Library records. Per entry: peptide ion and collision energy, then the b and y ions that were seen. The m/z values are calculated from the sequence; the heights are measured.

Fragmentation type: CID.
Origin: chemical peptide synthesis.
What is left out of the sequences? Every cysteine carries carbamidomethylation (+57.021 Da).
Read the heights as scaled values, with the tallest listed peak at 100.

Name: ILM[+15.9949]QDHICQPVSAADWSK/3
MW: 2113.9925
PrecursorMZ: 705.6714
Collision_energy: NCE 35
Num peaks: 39
227.175 4 b2
268.129 1 y4^2
374.211 4 b3
377.681 1 b6^2
420.224 9 y3
432.217 1 y8^2
434.223 3 b7^2
480.743 54 y9^2
502.269 2 b4
514.239 8 b8^2
535.251 16 y4
544.772 3 y10^2
578.268 32 b9^2
606.288 23 y5
617.296 4 b5
624.788 9 y11^2
626.794 10 b10^2
676.328 51 b11^2
677.325 46 y6
681.330 9 y12^2
719.844 5 b12^2
749.859 3 y13^2
754.355 6 b6
755.363 5 b13^2
764.357 100 y7
790.882 3 b14^2
807.372 7 y14^2
848.395 6 b15^2
863.426 22 y8
867.439 10 b7
871.402 24 y15^2
941.435 3 b16^2
944.919 85 y16^2
960.479 75 y9
984.951 4 b17^2
1001.461 11 y17^2
1027.470 15 b8
1088.537 5 y10
1155.529 33 b9

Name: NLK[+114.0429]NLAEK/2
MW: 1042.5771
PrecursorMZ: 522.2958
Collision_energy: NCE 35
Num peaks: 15
228.134 12 b2
276.155 8 y2
347.193 17 y3
408.732 19 y6^2
449.243 2 b7^2
460.277 10 y4
465.274 100 y7^2
470.272 53 b3
574.320 63 y5
584.315 2 b4
697.399 7 b5
768.436 7 b6
816.457 71 y6
897.479 10 b7
929.541 2 y7

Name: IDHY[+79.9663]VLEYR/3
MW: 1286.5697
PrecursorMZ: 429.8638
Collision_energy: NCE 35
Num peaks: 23
169.595 4 y2^2
175.119 9 y1
183.592 6 b3^2
229.118 5 b2
234.116 4 y3^2
290.658 33 y4^2
305.107 4 b4^2
338.182 70 y2
354.641 42 b5^2
366.177 8 b3
411.183 62 b6^2
461.707 18 y6^2
467.225 100 y3
475.705 13 b7^2
530.237 13 y7^2
557.236 4 b8^2
580.309 66 y4
587.750 74 y8^2
609.207 9 b4
679.377 1 y5
708.275 57 b5
821.359 7 b6
950.402 1 b7

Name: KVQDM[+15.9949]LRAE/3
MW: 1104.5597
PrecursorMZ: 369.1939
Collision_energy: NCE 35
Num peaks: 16
148.060 28 y1
219.098 23 y2
228.171 10 b2
236.132 5 b4^2
244.645 5 y4^2
309.649 74 b5^2
318.163 31 y5^2
356.229 23 b3
375.199 82 y3
439.705 15 y7^2
444.242 49 b7^2
471.256 33 b4
479.761 41 b8^2
488.283 100 y4
489.240 23 y8^2
618.292 21 b5

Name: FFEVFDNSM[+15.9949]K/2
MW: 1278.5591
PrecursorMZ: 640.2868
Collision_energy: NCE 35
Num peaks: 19
294.148 4 y2
295.144 46 b2
379.163 4 y6^2
381.180 7 y3
424.187 45 b3
428.697 2 y7^2
495.223 31 y4
523.255 40 b4
566.753 8 y9^2
610.250 36 y5
670.324 10 b5
757.319 100 y6
785.350 13 b6
856.387 51 y7
899.393 3 b7
985.430 65 y8
986.425 24 b8
1132.498 7 y9
1133.461 8 b9

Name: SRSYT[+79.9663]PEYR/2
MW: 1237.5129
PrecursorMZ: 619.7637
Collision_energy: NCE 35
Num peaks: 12
244.140 3 b2
331.172 1 b3
338.182 43 y2
494.236 4 b4
498.197 1 y7^2
564.278 100 y4
576.248 6 y8^2
675.250 2 b5
745.292 1 y5
901.345 15 b7
995.387 2 y7
1064.408 2 b8

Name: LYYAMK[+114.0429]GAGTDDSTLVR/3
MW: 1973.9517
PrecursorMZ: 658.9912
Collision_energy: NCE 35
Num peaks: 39
244.663 1 y4^2
274.187 2 y2
277.155 12 b2
387.271 3 y3
440.218 7 b3
442.720 1 b6^2
453.730 2 y8^2
471.231 1 b7^2
482.241 2 y9^2
488.319 7 y4
506.750 2 b8^2
511.255 6 b4
517.759 2 y10^2
535.260 1 b9^2
546.270 12 y11^2
575.351 7 y5
585.784 6 b10^2
642.296 11 b5
643.298 9 b11^2
667.339 7 y12^2
690.378 7 y6
700.811 3 b12^2
732.859 17 y13^2
744.327 5 b13^2
768.378 31 y14^2
794.851 8 b14^2
805.405 8 y7
849.909 100 y15^2
851.393 2 b15^2
884.433 12 b6
900.927 2 b16^2
906.453 3 y8
931.441 6 y16^2
941.455 3 b7
963.474 5 y9
1012.492 4 b8
1069.514 2 b9
1091.533 2 y11
1170.561 1 b10

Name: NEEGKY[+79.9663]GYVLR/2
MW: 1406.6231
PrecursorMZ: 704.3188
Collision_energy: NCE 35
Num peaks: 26
244.093 15 b2
288.203 28 y2
373.135 20 b3
387.271 28 y3
401.144 2 b6^2
429.655 3 b7^2
430.157 7 b4
489.744 16 y7^2
511.187 3 b8^2
518.255 76 y8^2
550.335 13 y4
558.252 8 b5
560.721 2 b9^2
582.776 42 y9^2
607.356 71 y5
617.263 2 b10^2
647.297 22 y10^2
801.281 11 b6
850.386 100 y6
858.303 4 b7
978.481 18 y7
1021.366 8 b8
1035.502 84 y8
1120.435 10 b9
1164.545 7 y9
1233.519 16 b10

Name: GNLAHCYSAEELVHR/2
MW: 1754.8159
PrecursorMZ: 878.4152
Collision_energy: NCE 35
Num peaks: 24
312.178 14 y2
411.246 14 y3
493.252 18 b5
524.330 18 y4
653.282 36 b6
700.822 100 y11^2
722.830 9 b13^2
736.341 14 y12^2
782.416 32 y6
791.359 14 b14^2
792.883 32 y13^2
816.346 41 b7
849.904 14 y14^2
853.453 27 y7
903.378 9 b8
940.485 50 y8
1103.458 82 b10
1232.500 18 b11
1263.579 82 y10
1345.584 14 b12
1400.638 36 y11
1444.653 18 b13
1471.675 14 y12
1581.711 14 b14

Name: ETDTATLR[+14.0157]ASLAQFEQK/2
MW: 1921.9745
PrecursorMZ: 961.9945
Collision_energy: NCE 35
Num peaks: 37
275.171 3 y2
404.214 3 y3
475.751 2 y8^2
487.251 2 b9^2
511.269 2 y9^2
551.282 19 y4
587.309 3 b11^2
596.328 2 y10^2
619.257 8 b6
679.341 9 y5
686.857 1 b13^2
703.394 6 y12^2
732.341 4 b7
738.912 3 y13^2
750.378 25 y6
760.391 4 b14^2
789.436 100 y14^2
824.912 5 b15^2
846.949 9 y15^2
863.462 11 y7
888.942 7 b16^2
897.473 28 y16^2
902.458 9 b8
950.494 9 y8
973.495 7 b9
1021.531 14 y9
1060.527 12 b10
1173.611 35 b11
1191.648 7 y10
1244.648 33 b12
1304.732 6 y11
1372.707 41 b13
1405.780 7 y12
1476.817 3 y13
1519.775 24 b14
1648.818 50 b15
1776.876 8 b16

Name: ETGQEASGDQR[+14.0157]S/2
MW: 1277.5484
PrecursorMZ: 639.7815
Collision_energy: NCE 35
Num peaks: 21
231.098 1 b2
276.167 7 y2
404.225 29 y3
416.178 4 b4
496.226 3 y9^2
519.252 11 y4
524.736 16 y10^2
545.220 10 b5
575.260 4 y11^2
576.274 61 y5
587.260 23 b11^2
616.257 14 b6
663.306 100 y6
703.289 6 b7
734.343 64 y7
760.311 1 b8
863.385 38 y8
875.338 12 b9
991.444 1 y9
1003.396 2 b10
1048.465 7 y10